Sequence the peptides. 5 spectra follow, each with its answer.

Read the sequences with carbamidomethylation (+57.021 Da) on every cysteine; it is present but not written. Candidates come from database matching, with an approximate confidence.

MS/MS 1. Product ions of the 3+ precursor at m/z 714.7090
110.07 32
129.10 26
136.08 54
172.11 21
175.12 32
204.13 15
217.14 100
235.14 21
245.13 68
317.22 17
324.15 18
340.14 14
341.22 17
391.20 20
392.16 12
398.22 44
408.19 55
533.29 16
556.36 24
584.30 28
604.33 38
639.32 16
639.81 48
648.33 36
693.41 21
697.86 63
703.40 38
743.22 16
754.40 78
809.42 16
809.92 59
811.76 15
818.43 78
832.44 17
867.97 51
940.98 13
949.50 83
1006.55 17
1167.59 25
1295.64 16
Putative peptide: MLYVQLVQGSSNEHGPVKR
How sure: 0.99
From protein: Vascular endothelial growth factor D (VEGFD, O43915)
Residues: 13-31
Organism: Homo sapiens
Assigned peaks: {"175.12": "y1", "556.36": "y5", "693.41": "y6", "1167.59": "y11", "584.30": "y11^2", "1295.64": "y12", "648.33": "y12^2", "697.86": "y13^2", "754.40": "y14^2", "818.43": "y15^2", "867.97": "y16^2", "949.50": "y17^2", "245.13": "b2", "408.19": "b3", "639.32": "y12-H2O^2", "639.81": "y12-NH3^2", "809.42": "y15-H2O^2", "809.92": "y15-NH3^2", "940.98": "y17-NH3^2", "217.14": "a2", "341.22": "int VQL", "391.20": "int YVQ", "110.07": "immonium H", "136.08": "immonium Y"}

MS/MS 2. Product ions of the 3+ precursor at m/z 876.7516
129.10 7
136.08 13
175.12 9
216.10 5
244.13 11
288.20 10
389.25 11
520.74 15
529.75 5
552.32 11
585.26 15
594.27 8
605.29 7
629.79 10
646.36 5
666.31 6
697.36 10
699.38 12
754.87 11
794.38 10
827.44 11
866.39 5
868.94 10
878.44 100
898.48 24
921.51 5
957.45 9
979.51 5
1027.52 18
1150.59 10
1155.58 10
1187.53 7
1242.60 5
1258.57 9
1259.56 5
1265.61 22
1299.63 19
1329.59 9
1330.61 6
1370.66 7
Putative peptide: ALNHTEQYTEAAGSQEAQFYTLR
How sure: 0.99
From protein: Xaa-Arg dipeptidase (PM20D2, Q8IYS1)
Residues: 374-396
Organism: Homo sapiens
Assigned peaks: {"175.12": "y1", "288.20": "y2", "389.25": "y3", "552.32": "y4", "699.38": "y5", "827.44": "y6", "898.48": "y7", "1027.52": "y8", "1155.58": "y9", "1242.60": "y10", "1299.63": "y11", "1370.66": "y12", "666.31": "b6", "794.38": "b7", "957.45": "b8", "529.75": "b9^2", "1187.53": "b10", "594.27": "b10^2", "1258.57": "b11", "629.79": "b11^2", "1329.59": "b12", "520.74": "b9-H2O^2", "585.26": "b10-H2O^2", "216.10": "int SQ", "136.08": "immonium Y"}

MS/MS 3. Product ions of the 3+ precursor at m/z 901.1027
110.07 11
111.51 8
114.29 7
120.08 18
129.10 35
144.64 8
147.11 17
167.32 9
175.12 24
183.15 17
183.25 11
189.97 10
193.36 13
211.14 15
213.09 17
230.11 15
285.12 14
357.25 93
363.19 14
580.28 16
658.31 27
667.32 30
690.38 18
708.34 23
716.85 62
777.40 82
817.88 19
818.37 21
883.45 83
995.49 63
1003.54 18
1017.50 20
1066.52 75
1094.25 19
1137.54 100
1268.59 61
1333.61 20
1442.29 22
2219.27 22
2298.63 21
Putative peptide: [Acetyl]-KSASDSSGKQSTQVMAASMSAFDPLK
How sure: 0.85
From protein: Protein TFG (TFG, Q92734)
Residues: 147-172
Organism: Homo sapiens
Assigned peaks: {"147.11": "y1", "357.25": "y3", "690.38": "y6", "777.40": "y7", "995.49": "y9", "1066.52": "y10", "1137.54": "y11", "1268.59": "y12", "818.37": "b16^2", "129.10": "y1-H2O", "708.34": "b14-H2O^2", "183.15": "int PL-CO", "211.14": "int PL", "213.09": "int DP", "230.11": "int TQ", "120.08": "immonium F"}

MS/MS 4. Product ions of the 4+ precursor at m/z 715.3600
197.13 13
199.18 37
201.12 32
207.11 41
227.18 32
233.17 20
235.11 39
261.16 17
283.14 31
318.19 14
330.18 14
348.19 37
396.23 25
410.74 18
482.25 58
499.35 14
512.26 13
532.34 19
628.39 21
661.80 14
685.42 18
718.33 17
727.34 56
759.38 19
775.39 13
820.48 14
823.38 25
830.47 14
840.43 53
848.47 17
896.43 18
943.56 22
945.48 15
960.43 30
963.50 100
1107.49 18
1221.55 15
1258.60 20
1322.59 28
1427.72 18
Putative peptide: [Acetyl]-KYMQETHFNTILFSIDYGEVPKR
How sure: 0.90
Assigned peaks: {"499.35": "y4", "628.39": "y5", "685.42": "y6", "848.47": "y7", "963.50": "y8", "482.25": "y8^2", "823.38": "b6", "960.43": "b7", "1107.49": "b8", "1221.55": "b9", "1322.59": "b10", "661.80": "b10^2", "718.33": "b11^2", "830.47": "y7-H2O", "945.48": "y8-H2O"}

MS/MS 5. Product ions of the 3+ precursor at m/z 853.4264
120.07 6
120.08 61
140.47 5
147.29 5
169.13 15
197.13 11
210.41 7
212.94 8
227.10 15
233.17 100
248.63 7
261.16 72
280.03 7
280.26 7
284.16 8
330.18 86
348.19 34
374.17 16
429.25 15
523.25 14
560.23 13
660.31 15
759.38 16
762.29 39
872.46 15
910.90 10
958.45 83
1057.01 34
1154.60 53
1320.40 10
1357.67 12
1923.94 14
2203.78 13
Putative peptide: FISVPVPEFADSDPANIVHDFNK
How sure: 0.90
From protein: Integral membrane protein 2B (ITM2B, Q9Y287)
Residues: 129-151
Organism: Homo sapiens
Assigned peaks: {"523.25": "y4", "660.31": "y5", "759.38": "y6", "872.46": "y7", "1154.60": "y10", "958.45": "y17^2", "261.16": "b2", "348.19": "b3", "330.18": "b3-H2O", "429.25": "b4-H2O", "233.17": "a2", "169.13": "int VP-CO", "197.13": "int VP", "227.10": "int PE", "284.16": "int SVP", "374.17": "int PEF", "560.23": "int PEFAD", "120.08": "immonium F"}

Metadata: Sample species: Homo sapiens. The peptide ions were fragmented by HCD.